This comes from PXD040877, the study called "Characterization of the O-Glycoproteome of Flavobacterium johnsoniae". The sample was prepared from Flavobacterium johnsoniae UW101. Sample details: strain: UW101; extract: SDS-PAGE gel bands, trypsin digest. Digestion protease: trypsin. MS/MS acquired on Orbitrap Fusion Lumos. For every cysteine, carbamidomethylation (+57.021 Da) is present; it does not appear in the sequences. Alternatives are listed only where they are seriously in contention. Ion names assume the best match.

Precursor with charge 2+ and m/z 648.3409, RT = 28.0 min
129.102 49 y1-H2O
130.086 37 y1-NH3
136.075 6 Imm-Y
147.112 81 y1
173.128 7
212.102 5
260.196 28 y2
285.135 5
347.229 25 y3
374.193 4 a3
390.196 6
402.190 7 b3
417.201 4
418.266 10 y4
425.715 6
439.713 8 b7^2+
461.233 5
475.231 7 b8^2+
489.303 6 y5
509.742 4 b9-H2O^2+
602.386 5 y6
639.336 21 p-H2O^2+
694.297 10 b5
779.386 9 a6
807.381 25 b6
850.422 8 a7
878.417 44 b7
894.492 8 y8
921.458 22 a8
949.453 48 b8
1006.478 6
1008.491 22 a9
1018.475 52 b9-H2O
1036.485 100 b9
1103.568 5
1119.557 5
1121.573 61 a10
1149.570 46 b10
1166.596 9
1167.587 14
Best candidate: MNREYLAASLK, 0.99
Monoisotopic mass: 1294.6704 Da
Error: -2.4 ppm
Share of listed intensity explained: 91%
Backbone bonds with an ion: 7 of 10
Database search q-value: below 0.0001
Source protein: Succinate dehydrogenase/fumarate reductase iron-sulfur subunit (Fjoh_0675, A5FM51)
Residues: 237-247
Organism: Flavobacterium johnsoniae
Residues whose order the peaks leave open: M1-R3, E4-Y5